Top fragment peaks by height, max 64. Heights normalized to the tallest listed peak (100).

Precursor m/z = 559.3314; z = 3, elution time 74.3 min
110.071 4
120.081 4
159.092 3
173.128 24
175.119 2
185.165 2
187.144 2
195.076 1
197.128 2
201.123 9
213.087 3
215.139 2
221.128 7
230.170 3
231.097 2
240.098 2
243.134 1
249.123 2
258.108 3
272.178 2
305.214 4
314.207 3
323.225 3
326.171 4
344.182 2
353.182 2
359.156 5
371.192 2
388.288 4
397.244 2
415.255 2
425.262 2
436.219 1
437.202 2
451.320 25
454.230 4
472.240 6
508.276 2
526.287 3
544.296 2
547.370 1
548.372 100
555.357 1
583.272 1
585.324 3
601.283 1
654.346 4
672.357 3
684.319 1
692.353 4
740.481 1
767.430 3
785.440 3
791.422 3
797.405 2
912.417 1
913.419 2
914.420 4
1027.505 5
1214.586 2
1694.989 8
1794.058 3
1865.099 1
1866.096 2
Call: SILTEQLETIPK[TMTpro] (prob. 0.99)
Modified residues: a TMTpro tag on K12
Molecular formula: C69[13C]7H131N15[15N]2O24
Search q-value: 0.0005
Order taken from the database: S1-I2, E8-I10
Assigned peaks: a2 = 173.128, internal LT-CO = 187.144, internal LT-H2O = 197.128, b2 = 201.123, internal TE-H2O = 213.087, internal LT = 215.139, internal TE = 231.097, internal EQ-H2O = 240.098, internal LE = 243.134, internal EQ = 258.108, whole tag = 305.214, b3 = 314.207, internal LTE-H2O = 326.171, internal LTE = 344.182, internal EQL-H2O = 353.182, internal TEQ = 359.156, internal EQL = 371.192, b4-H2O = 397.244, b4 = 415.255, y1 = 451.320, internal LTEQ = 472.240, b5-H2O = 526.287, b5 = 544.296, y2 = 548.372, b6-H2O = 654.346, b6 = 672.357, b7-H2O = 767.430, b7 = 785.440

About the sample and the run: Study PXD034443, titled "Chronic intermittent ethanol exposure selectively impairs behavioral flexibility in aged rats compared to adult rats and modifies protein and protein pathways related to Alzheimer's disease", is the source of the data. The sample derives from Rattus norvegicus. The sample: material: hippocampus; time: young adult (8 weeks old at start); tmt mix: ethanol gavage and water gavage rats; fraction: 19. Digestion protease: trypsin. Mass spectrometer used: Q Exactive HF.